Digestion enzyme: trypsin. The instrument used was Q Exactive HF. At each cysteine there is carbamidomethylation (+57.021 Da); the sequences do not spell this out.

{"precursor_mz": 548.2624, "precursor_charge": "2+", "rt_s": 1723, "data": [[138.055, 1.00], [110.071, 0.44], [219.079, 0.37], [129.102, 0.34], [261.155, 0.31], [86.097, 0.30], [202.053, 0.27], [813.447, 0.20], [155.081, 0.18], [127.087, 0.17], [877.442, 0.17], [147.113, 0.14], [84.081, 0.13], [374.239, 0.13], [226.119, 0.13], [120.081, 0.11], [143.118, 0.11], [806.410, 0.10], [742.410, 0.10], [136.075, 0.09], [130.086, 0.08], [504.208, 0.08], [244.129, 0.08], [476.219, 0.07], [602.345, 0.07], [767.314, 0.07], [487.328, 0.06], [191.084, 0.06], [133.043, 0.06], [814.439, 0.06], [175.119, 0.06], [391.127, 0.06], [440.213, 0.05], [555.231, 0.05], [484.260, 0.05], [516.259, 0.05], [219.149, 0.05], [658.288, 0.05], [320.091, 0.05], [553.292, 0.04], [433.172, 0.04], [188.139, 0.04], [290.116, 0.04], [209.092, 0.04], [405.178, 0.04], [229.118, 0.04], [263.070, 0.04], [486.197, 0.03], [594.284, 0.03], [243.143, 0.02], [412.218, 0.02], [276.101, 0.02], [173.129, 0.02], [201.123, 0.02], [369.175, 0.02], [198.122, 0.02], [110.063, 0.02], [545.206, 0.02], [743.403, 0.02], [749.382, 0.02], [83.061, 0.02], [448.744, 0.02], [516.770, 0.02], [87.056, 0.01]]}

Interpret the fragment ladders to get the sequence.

Precursor m/z = 548.2624, charge = 2+, neutral mass = 1094.510 Da.

y series, reading in from the C-terminus, initial value water plus a proton (19.018):
y1 147.113: +128.095 = K
y2 261.155: +114.042 = N
y3 374.239: +113.084 = L/I
y5 602.345: +228.106 = a gap that may be D + L/I, or E + V, or M + P (this step gives no order)
y6 749.382: +147.037 = M(+15.99)
y7 806.410: +57.028 = G
y8 877.442: +71.032 = A
Final y -> MH+: 218.08 = a gap that may be A + M(+15.99), or M + S (this step gives no order)

b series, N-terminal residue first, counted from a proton (1.007):
b2 219.079: +218.072 = a gap that may be A + M(+15.99), or M + S (this step gives no order)
b3 290.116: +71.037 = A

Reading, N- to C-terminus: <gap 218.072>AGM[Oxidation]<gap 228.106>LNK (unresolved stretches are given as masses). L stands for leucine or isoleucine, which have the same mass.

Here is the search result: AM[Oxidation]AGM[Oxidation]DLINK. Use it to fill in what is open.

AM[Oxidation] weighs 218.073, for the gap of 218.072.
DL weighs 228.111, for the gap of 228.106.
Whole peptide: calculated 1094.510 Da, measured 1094.510.

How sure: high, 99%
Interpreted peaks: 147.113 = y1, 261.155 = y2, 374.239 = y3, 602.345 = y5, 749.382 = y6, 806.410 = y7, 877.442 = y8, 219.079 = b2, 290.116 = b3, 129.102 = y1-H2O, 130.086 = y1-NH3, 243.143 = y2-H2O, 244.129 = y2-NH3, 742.410 = y7-CH4SO, 813.447 = y8-CH4SO, 155.081 = b2-CH4SO, 226.119 = b3-CH4SO, 658.288 = b7-CH4SO, 191.084 = a2, 516.259 = prec-CH4SO^2+, 276.101 = int. M[Oxidation]AG, 320.091 = int. GM[Oxidation]D, 391.127 = int. AGM[Oxidation]D, 433.172 = int. GM[Oxidation]DL, 84.081 = imm(K-NH3), 86.097 = imm(L/I), 87.056 = imm(N)